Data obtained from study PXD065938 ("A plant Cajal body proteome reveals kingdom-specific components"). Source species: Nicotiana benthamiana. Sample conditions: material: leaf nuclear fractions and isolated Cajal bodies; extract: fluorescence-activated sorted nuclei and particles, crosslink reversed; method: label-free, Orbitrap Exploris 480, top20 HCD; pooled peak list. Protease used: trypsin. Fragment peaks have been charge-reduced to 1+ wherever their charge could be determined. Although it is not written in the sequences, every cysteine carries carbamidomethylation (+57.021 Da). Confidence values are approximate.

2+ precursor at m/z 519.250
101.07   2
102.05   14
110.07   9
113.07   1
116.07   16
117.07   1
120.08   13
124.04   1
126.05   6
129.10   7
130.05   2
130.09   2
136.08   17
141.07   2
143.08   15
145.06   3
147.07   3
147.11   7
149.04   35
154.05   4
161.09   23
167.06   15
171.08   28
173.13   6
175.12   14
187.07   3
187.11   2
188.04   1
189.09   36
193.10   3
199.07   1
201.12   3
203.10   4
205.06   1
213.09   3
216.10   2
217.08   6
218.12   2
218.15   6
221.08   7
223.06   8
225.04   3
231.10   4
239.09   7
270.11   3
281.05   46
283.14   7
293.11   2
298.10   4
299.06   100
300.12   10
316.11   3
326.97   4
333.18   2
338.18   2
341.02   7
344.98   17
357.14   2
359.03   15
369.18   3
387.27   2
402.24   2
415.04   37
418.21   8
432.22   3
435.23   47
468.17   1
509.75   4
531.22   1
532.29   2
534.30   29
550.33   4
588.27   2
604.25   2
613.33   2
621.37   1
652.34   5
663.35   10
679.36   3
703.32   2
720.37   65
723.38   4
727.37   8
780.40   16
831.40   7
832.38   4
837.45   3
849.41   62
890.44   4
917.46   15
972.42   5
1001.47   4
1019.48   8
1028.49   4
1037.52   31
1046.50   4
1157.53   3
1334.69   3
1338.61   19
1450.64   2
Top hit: STEGEVPYR
Estimated probability: 99%
Share of listed intensity explained: 38%; Cleavages seen: 7 of 8; Measured neutral mass: 1036.485 Da; Peptide ends: one end was not made by the enzyme
Matched peaks:
  175.12 y1
  338.18 y2
  435.23 y3
  534.30 y4
  663.35 y5
  720.37 y6
  849.41 y7
  189.09 b2
  418.21 y3-NH3
  831.40 y7-H2O
  832.38 y7-NH3
  171.08 b2-H2O
  300.12 b3-H2O
  357.14 b4-H2O
  161.09 a2
  298.10 int(EGE-H2O)
  316.11 int(EGE)
  102.05 imm. E
  136.08 imm. Y